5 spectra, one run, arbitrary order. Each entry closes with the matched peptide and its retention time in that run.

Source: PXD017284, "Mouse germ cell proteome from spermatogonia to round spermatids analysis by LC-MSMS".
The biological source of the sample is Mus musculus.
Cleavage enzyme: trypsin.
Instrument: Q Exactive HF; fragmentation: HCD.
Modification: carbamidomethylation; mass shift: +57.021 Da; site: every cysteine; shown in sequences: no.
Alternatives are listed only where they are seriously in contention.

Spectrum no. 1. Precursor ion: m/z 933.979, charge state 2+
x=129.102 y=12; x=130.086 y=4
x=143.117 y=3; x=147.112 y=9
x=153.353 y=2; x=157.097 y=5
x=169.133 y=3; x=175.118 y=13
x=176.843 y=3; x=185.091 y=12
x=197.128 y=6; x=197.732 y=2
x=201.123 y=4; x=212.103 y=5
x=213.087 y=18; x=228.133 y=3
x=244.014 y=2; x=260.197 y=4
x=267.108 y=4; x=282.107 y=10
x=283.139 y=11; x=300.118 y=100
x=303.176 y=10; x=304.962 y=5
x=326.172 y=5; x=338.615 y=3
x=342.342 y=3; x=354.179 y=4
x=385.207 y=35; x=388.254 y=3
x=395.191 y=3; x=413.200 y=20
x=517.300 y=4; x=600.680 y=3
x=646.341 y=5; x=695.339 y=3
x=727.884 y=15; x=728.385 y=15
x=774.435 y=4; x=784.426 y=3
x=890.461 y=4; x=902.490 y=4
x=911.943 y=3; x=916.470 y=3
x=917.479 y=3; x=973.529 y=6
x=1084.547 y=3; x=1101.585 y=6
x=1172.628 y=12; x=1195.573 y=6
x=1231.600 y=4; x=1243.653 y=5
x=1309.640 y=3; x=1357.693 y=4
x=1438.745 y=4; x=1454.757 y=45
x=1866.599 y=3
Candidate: SPDLPNAAQAQKEEQLK - high, 99%
Interpreted peaks: 147.112 (y1+); 260.197 (y2+); 388.254 (y3+); 517.300 (y4+); 646.341 (y5+); 774.435 (y6+); 902.490 (y7+); 973.529 (y8+); 1101.585 (y9+); 1172.628 (y10+); 1243.653 (y11+); 1357.693 (y12+); 1454.757 (y13+); 727.884 (y13++); 784.426 (y14++); 890.461 (y16++); 185.091 (b2+); 300.118 (b3+); 413.200 (b4+); 695.339 (b7+); 129.102 (y1-H2O+); 130.086 (y1-NH3+); 1084.547 (y9-NH3+); 282.107 (b3-H2O+); 395.191 (b4-H2O+); 157.097 (a2+); 385.207 (a4+); 212.103 (int PN); 213.087 (int PD); 283.139 (int PNA); 326.172 (int PDL); 354.179 (int PNAA); 728.385 (y13++ 13C)
Elution time: 36.6 minutes

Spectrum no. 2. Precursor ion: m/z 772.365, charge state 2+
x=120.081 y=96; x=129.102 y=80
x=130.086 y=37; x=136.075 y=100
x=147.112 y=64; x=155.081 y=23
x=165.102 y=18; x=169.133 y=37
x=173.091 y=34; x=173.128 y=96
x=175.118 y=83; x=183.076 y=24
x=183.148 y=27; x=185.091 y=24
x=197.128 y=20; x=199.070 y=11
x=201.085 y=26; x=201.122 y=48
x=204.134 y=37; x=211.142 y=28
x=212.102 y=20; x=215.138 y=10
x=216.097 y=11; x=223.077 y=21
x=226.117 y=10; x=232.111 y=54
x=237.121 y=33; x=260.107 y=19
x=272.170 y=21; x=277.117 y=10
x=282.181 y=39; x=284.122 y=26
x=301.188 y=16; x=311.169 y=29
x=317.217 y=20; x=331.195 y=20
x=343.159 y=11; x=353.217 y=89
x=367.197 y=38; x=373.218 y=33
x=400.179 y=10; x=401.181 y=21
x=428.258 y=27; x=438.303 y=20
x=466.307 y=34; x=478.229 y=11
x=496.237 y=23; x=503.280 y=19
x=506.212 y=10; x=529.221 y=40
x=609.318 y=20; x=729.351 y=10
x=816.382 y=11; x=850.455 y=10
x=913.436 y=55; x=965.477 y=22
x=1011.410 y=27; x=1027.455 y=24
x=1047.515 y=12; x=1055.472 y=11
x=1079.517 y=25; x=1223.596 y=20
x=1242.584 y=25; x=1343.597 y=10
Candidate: EATYNDLQIEYGK - high, 99%
Interpreted peaks: 147.112 (y1+); 204.134 (y2+); 367.197 (y3+); 496.237 (y4+); 609.318 (y5+); 850.455 (y7+); 965.477 (y8+); 1079.517 (y9+); 1242.584 (y10+); 201.085 (b2+); 129.102 (y1-H2O+); 130.086 (y1-NH3+); 478.229 (y4-H2O+); 183.076 (b2-H2O+); 284.122 (b3-H2O+); 173.091 (a2+); 343.159 (int NDL); 136.075 (Imm-Y)
Elution time: 50.3 minutes

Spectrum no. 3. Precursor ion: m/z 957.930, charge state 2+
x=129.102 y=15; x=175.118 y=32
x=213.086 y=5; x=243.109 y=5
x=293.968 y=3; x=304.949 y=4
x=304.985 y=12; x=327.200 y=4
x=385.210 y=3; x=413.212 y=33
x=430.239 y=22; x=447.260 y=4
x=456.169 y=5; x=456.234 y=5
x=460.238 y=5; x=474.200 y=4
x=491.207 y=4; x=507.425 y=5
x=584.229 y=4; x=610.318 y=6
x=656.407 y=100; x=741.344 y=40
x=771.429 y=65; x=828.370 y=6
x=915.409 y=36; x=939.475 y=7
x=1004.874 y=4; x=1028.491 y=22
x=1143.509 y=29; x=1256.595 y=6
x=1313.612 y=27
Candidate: ETENQGLDISSPGMSGHR - high, 99%
Interpreted peaks: 175.118 (y1+); 456.234 (y4+); 741.344 (y7+); 828.370 (y8+); 915.409 (y9+); 1028.491 (y10+); 1143.509 (y11+); 1256.595 (y12+); 1313.612 (y13+); 213.086 (b2-H2O+); 456.169 (b4-H2O+); 584.229 (b5-H2O+); 243.109 (int NQ); 413.212 (int NQGL)
Elution time: 36.1 minutes

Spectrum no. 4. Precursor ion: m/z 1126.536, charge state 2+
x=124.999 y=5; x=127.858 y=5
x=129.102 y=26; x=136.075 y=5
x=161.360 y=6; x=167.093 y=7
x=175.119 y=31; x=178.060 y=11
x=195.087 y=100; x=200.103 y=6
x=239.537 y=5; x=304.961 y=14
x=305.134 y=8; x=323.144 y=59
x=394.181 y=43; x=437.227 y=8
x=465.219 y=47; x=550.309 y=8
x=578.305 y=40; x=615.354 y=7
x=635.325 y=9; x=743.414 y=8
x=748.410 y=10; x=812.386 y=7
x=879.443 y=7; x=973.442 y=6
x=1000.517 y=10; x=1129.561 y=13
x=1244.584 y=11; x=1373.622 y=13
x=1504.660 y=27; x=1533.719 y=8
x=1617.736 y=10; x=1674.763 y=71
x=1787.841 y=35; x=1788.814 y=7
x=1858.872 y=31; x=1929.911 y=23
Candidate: GHQAALGLMEDEQEQAQQLR - high, 99%
Interpreted peaks: 175.119 (y1+); 615.354 (y5+); 743.414 (y6+); 1000.517 (y8+); 1129.561 (y9+); 1244.584 (y10+); 1373.622 (y11+); 1504.660 (y12+); 1617.736 (y13+); 1674.763 (y14+); 1787.841 (y15+); 1858.872 (y16+); 1929.911 (y17+); 195.087 (b2+); 323.144 (b3+); 394.181 (b4+); 465.219 (b5+); 578.305 (b6+); 635.325 (b7+); 748.410 (b8+); 879.443 (b9+); 305.134 (b3-H2O+); 167.093 (a2+); 550.309 (a6+); 200.103 (int QA)
Elution time: 55.4 minutes

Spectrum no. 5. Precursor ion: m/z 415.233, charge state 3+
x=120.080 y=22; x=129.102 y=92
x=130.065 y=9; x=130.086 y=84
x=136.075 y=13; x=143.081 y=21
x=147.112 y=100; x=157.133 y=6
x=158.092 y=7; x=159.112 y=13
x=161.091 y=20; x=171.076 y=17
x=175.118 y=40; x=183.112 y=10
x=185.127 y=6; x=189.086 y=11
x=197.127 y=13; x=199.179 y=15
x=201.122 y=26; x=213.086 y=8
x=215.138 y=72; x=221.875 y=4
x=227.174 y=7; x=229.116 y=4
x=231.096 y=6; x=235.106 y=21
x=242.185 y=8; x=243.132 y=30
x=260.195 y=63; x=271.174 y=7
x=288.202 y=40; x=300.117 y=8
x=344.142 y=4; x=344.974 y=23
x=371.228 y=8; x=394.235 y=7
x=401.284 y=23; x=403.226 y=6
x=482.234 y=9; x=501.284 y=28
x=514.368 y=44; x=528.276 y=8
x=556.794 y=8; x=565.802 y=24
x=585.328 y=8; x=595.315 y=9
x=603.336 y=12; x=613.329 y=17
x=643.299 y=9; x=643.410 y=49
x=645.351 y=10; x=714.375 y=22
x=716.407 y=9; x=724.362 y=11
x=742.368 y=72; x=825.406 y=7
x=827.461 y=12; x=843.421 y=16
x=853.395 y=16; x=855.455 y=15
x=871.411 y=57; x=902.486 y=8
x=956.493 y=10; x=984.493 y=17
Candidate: LEVDRLEELK - high, 99%
Interpreted peaks: 147.112 (y1+); 260.195 (y2+); 394.235 (y6++); 902.486 (y7+); 501.284 (y8++); 565.802 (y9++); 243.132 (b2+); 613.329 (b5+); 855.455 (b7+); 984.493 (b8+); 129.102 (y1-H2O+); 130.086 (y1-NH3+); 242.185 (y2-H2O+); 371.228 (y3-H2O+); 556.794 (y9-H2O++); 595.315 (b5-H2O+); 215.138 (a2+); 827.461 (a7+); 956.493 (a8+); 344.142 (int EVD); 528.276 (int RLEE)
Elution time: 47.9 minutes